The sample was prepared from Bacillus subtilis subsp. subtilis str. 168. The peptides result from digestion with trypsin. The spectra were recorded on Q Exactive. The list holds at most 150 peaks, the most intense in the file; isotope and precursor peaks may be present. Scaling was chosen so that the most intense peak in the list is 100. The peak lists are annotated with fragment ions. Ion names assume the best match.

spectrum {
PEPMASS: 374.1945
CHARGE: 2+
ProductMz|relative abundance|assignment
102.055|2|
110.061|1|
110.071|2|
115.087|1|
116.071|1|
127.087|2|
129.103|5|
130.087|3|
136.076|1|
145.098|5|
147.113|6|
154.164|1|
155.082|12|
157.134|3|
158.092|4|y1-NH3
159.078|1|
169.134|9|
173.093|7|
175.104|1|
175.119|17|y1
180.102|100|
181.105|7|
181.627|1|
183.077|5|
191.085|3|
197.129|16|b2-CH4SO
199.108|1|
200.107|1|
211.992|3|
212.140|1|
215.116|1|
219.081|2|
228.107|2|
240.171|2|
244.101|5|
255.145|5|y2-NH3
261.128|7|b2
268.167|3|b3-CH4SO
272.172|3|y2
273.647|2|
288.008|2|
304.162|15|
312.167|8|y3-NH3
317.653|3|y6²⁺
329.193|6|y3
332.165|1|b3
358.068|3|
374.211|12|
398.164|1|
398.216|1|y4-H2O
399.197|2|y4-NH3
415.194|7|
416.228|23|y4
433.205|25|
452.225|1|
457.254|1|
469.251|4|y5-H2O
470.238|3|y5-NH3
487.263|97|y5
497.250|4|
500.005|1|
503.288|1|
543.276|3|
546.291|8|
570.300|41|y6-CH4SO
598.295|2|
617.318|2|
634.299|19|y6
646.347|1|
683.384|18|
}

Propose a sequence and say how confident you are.
LM(ox)ASGPR
Match confidence: confident